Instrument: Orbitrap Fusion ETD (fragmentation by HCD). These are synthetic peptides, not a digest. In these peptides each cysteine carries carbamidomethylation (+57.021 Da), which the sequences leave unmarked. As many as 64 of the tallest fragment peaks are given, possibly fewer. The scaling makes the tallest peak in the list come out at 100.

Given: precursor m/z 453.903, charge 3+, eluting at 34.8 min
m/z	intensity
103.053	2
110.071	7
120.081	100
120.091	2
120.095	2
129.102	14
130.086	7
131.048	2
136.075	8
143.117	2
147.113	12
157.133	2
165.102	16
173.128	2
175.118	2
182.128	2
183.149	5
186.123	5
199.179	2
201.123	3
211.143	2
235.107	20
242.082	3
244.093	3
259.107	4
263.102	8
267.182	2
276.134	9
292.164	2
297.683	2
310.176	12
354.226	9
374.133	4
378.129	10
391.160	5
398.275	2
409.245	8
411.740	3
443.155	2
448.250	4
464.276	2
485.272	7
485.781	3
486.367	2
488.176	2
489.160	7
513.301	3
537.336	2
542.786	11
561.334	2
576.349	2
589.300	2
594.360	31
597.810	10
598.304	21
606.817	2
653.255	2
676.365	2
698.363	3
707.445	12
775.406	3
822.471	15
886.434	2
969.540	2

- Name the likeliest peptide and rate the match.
  FQDFDIGKVYK
Estimated confidence: very strong

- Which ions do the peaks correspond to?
  147.11 = y1, 310.18 = y2, 409.25 = y3, 537.34 = y4, 594.36 = y5, 297.68 = y5^2, 707.45 = y6, 354.23 = y6^2, 822.47 = y7, 411.74 = y7^2, 969.54 = y8, 485.27 = y8^2, 542.79 = y9^2, 606.82 = y10^2, 276.13 = b2, 391.16 = b3, 653.26 = b5, 129.10 = y1-18, 130.09 = y1-17, 292.16 = y2-18, 597.81 = y10-18^2, 259.11 = b2-17, 374.13 = b3-17, 186.12 = GK internal, 235.11 = DF-28 internal, 244.09 = QD internal, 263.10 = DF internal, 378.13 = DFD internal, 398.28 = IGKV internal, 448.25 = GKVY internal, 120.08 = Imm-F, 136.08 = Imm-Y, 485.78 = y8^2 13C

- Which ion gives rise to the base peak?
  m/z 120.081 = Imm-F; the immonium ion of phenylalanine.

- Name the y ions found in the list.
  y1, y2, y3, y4, y5, y6, y7, y8, y9 and y10.

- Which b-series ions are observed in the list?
  b2, b3 and b5.